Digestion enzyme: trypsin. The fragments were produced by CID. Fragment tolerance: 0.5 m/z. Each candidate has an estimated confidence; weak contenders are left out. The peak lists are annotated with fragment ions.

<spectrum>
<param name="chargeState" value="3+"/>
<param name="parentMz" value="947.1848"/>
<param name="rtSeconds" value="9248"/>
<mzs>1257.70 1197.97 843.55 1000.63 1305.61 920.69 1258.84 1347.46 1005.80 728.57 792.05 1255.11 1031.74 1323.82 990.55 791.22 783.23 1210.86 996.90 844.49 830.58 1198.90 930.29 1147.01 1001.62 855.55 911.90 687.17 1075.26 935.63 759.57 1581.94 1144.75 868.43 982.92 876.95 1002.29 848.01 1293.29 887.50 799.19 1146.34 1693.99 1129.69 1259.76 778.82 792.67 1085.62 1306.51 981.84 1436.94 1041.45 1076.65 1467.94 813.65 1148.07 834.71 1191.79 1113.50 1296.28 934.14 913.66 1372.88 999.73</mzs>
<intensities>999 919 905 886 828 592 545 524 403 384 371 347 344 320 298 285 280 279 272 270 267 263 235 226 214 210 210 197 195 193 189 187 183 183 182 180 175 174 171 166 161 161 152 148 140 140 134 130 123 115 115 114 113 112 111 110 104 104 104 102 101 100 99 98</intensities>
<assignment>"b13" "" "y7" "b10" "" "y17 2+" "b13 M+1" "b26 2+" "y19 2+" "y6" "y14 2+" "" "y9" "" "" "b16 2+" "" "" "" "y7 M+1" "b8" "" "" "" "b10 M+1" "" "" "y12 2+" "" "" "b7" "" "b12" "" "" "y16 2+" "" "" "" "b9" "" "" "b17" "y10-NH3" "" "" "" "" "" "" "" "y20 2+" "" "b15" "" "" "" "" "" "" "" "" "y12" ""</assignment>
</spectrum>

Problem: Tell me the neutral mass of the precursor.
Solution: 2838.533 Da. Working: subtract the proton mass 1.00728 from the m/z, then multiply by 3.

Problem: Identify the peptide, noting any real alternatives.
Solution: AALFDQLAGISGIPILLDTSDPEEIIK
Confidence: near certain, 99%